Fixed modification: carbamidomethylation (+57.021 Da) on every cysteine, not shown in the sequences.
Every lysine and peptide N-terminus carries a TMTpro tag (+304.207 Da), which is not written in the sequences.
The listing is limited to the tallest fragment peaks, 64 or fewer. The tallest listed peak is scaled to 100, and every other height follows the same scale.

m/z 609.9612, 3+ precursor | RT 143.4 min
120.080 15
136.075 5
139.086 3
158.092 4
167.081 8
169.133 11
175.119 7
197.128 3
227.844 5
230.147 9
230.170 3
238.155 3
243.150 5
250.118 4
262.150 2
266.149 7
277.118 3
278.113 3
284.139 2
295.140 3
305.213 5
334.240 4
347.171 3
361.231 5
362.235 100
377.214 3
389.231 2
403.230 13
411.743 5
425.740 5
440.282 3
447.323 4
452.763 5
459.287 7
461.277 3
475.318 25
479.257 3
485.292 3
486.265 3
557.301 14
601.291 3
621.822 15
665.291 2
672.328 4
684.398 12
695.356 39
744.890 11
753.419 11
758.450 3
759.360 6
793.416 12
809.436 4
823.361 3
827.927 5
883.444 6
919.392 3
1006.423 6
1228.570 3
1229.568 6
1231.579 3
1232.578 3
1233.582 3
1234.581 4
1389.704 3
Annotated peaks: 158.092 [y1-NH3] | 175.119 [y1] | 305.213 [intact tag] | 334.240 [a1] | 362.235 [b1] | 447.323 [a2] | 475.318 [b2] | 486.265 [y4-CH4SO] | 601.291 [y5-CH4SO] | 665.291 [y5] | 672.328 [y6-CH4SO] | 758.450 [b4] | 759.360 [y7-CH4SO] | 823.361 [y7] | 919.392 [y8-CH4SO] | 1006.423 [y9-CH4SO]
Match: GLPWSCSADEVM(+15.99)R, 99%
PTMs: oxidation on M12
Elemental formula: C71[13C]7H123N19[15N]2O25S2
Precursor mass error: +0.1 ppm
Explained intensity: 38%
Bond coverage: 6 of 12
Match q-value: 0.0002
Protein: Heterogeneous nuclear ribonucleoprotein H2 (HNRNPH2, P55795)
Species: Homo sapiens
Order taken from the database: P3-W4, S5-C6, S7-A8, D9-M12

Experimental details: Sample source (organism): Homo sapiens. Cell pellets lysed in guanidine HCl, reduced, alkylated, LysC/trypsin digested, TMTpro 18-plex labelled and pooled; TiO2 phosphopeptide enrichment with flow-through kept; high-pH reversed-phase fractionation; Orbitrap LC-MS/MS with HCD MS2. Conditions of this sample: method: TMTpro 18-plex, Orbitrap HCD MS2. The proteins had been digested by trypsin. Acquired with HCD fragmentation.